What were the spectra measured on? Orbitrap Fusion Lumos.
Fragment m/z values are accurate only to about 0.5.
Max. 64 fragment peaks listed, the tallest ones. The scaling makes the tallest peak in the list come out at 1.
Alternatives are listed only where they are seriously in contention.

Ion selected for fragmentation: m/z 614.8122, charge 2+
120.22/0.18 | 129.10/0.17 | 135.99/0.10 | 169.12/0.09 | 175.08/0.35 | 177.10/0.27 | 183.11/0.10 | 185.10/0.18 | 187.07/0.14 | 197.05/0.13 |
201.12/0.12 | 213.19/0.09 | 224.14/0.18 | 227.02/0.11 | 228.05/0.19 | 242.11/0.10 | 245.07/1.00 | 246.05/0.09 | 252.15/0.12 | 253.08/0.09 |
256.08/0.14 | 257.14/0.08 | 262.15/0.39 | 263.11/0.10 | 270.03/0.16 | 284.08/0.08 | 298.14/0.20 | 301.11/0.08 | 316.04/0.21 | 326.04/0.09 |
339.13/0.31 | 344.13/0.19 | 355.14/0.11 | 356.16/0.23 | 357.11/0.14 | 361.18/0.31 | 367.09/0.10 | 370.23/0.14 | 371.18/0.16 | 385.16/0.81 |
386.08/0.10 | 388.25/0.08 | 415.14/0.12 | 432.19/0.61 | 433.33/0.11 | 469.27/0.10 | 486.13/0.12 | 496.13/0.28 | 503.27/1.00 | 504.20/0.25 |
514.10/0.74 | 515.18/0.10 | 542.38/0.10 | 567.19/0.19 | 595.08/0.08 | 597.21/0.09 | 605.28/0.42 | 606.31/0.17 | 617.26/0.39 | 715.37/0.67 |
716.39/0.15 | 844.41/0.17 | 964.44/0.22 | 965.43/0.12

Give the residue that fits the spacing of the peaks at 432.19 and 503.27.
The spacing comes out at 71.08. That corresponds to alanine (A), residue mass 71.04.

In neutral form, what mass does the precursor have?
1227.610 Da, the result of (m/z minus 1.00728) times 2.

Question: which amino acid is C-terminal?
Arginine [R].

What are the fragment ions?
{"175.08": "y1+", "242.11": "a3+", "245.07": "y2-NH3+", "252.15": "b3-H2O+", "262.15": "y2+", "270.03": "b3+", "344.13": "y3-NH3+", "361.18": "y3+", "367.09": "b4-H2O+", "385.16": "b4+", "386.08": "b4+ 13C", "432.19": "y4+", "433.33": "y4+ 13C", "486.13": "a5+", "496.13": "b5-H2O+", "503.27": "y5+", "504.20": "y5+ 13C", "514.10": "b5+", "515.18": "b5+ 13C", "715.37": "y7+", "716.39": "y7+ 13C", "844.41": "y8+"}

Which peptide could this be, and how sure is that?
[Ammonia-loss]-QSADEVLAAVSR
Assignment confidence: 99%
Next best: nothing close

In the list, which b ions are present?
b3, b4 and b5.

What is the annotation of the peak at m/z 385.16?
It is b4+ at m/z 385.16: the first 4 residues (QSAD), charge 1+.